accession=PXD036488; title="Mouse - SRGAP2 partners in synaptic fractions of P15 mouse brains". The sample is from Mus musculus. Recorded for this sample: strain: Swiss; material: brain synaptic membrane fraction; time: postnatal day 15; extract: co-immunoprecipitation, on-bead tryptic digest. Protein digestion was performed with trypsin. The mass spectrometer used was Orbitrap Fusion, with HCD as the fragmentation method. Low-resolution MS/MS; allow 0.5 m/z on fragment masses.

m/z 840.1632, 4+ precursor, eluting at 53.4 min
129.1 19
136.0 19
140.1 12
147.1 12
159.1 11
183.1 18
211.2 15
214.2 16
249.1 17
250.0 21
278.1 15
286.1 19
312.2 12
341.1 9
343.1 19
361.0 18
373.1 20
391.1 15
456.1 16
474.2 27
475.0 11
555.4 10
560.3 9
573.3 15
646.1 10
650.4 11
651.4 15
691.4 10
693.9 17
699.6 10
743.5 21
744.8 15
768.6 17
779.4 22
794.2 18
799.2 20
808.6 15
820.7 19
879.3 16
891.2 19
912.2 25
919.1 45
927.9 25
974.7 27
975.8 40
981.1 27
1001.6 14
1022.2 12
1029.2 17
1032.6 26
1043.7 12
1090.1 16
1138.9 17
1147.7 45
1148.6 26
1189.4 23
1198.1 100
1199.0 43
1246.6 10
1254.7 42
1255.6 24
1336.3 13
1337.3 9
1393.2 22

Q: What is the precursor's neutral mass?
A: Computed: 3356.624 Da. Method: (m/z − 1.00728) × 4.

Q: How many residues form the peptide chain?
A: 30 residues in total.

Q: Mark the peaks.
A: 147.1: y1 | 373.1: y3 | 779.4: y7 | 743.5: y13^2 | 919.1: y16^2 | 975.8: y17^2 | 1032.6: y18^2 | 1090.1: y19^2 | 1147.7: y20^2 | 1198.1: y21^2 | 799.2: y21^3 | 1254.7: y22^2 | 1336.3: y23^2 | 1393.2: y24^2 | 361.0: b4 | 474.2: b5 | 573.3: b6 | 1029.2: b19^2 | 129.1: y1-H2O | 286.1: b3-H2O | 343.1: b4-H2O | 456.1: b5-H2O | 927.9: b17-H2O^2 | 651.4: y11^2 or y17^3 | 136.0: immonium Y | 475.0: b5 13C

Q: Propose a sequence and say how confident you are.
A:
1. DSTGLVNYLTDDLNSYTSPHEKKPHTAPEK: 0.99

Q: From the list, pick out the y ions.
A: y1, y3, y7, y13, y16, y17, y18, y19, y20, y21, y22, y23 and y24.

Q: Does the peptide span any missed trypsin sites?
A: No cut occurred after K22, so the count is 1.

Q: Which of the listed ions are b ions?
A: b4, b5, b6 and b19.

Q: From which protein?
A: Ankyrin-2 (Ank2, Q8C8R3), residues 1598 to 1627.